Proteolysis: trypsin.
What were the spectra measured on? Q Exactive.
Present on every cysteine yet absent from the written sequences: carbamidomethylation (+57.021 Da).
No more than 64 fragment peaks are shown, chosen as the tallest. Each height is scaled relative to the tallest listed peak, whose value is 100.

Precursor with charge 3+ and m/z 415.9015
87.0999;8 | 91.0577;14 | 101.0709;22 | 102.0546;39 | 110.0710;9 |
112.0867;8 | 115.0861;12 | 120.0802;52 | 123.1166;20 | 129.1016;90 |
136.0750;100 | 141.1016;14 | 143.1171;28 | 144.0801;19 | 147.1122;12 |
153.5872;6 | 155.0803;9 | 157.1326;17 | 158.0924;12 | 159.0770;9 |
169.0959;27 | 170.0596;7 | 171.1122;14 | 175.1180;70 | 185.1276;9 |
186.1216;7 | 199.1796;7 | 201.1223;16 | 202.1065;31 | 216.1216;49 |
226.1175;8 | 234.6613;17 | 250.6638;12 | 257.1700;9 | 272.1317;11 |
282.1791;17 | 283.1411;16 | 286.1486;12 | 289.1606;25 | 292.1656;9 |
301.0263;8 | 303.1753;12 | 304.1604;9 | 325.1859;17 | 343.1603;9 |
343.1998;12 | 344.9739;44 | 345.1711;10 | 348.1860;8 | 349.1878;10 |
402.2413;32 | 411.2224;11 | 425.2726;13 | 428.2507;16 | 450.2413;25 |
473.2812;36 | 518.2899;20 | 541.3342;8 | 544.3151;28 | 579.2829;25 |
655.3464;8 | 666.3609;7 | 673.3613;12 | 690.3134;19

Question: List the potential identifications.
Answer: YKPAIEAALNR, probability 99%

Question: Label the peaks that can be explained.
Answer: 136.0750 [imm. Y], 175.1180 [y1], 102.0546 [imm. E], 473.2812 [y4], 402.2413 [y3], 544.3151 [y5], 289.1606 [y2], 282.1791 [internal-PAI], 673.3613 [y6], 158.0924 [y1-NH3], 272.1317 [y2-NH3], 411.2224 [internal-PAIE], 292.1656 [b2], 655.3464 [y6-H2O], 112.0867 [imm. R-NH3]
Another precursor seems to contribute: LKDALQEFQR/3 at m/z 416.56, with 303.1753 [y2], 428.2507 [b4], 450.2413 [y3], 541.3342 [b5], 579.2829 [y4]